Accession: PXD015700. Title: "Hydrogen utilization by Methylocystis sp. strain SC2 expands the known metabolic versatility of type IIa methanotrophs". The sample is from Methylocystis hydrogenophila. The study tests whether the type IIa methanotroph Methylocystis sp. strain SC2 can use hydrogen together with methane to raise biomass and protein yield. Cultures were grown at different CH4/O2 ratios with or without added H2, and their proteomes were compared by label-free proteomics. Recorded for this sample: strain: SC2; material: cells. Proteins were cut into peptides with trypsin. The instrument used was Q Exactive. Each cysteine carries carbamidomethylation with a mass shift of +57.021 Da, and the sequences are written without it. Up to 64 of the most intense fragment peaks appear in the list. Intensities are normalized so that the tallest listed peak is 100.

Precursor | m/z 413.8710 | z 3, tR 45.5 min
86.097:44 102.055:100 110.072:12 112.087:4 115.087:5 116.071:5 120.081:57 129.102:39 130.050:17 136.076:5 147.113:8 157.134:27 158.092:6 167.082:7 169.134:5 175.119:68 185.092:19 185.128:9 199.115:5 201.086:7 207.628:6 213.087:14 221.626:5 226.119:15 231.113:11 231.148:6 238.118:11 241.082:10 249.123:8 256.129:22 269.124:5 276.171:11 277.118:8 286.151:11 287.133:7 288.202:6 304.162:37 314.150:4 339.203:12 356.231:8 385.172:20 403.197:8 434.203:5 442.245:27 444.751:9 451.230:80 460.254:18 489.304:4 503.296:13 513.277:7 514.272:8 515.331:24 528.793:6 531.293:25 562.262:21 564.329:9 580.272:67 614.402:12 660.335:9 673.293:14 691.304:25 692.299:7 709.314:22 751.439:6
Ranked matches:
* KFPSAEEFER: very strong
PTMs: none
Molecular formula: C56H82N14O18
Calculated mass: 1238.5932 Da
Error: -1.6 ppm
Matched intensity: 67%
From protein: Ubiquinone/menaquinone biosynthesis C-methyltransferase UbiE (ubiE, A0ABX6EH67)
Order not shown by the fragments: K1-F2, P3-S4
Fragment ions:
86.097 44 ?
102.055 100 imm(E)
110.072 12 ?
112.087 4 imm(R-NH3)
115.087 5 ?
116.071 5 ?
120.081 57 imm(F)
129.102 39 ?
130.050 17 ?
136.076 5 ?
147.113 8 ?
157.134 27 ?
158.092 6 y1-NH3
167.082 7 internal PS-H2O
169.134 5 ?
175.119 68 y1
185.092 19 internal PS
185.128 9 ?
199.115 5 ?
201.086 7 internal AE
207.628 6 ?
213.087 14 ?
221.626 5 b4-H2O++
226.119 15 y3++
231.113 11 ?
231.148 6 ?
238.118 11 internal PSA-H2O
241.082 10 ?
249.123 8 internal EF-CO
256.129 22 internal PSA
269.124 5 ?
276.171 11 b2
277.118 8 internal EF
286.151 11 y2-H2O
287.133 7 y2-NH3
288.202 6 ?
304.162 37 y2
314.150 4 ?
339.203 12 ?
356.231 8 ?
385.172 20 internal PSAE
403.197 8 internal FPSA
434.203 5 ?
442.245 27 b4-H2O
444.751 9 ?
451.230 80 y3
460.254 18 b4
489.304 4 ?
503.296 13 a5
513.277 7 b5-H2O
514.272 8 ?
515.331 24 ?
528.793 6 ?
531.293 25 b5
562.262 21 y4-H2O
564.329 9 ?
580.272 67 y4
614.402 12 ?
660.335 9 b6
673.293 14 ?
691.304 25 y5-H2O
692.299 7 ?
709.314 22 y5
751.439 6 ?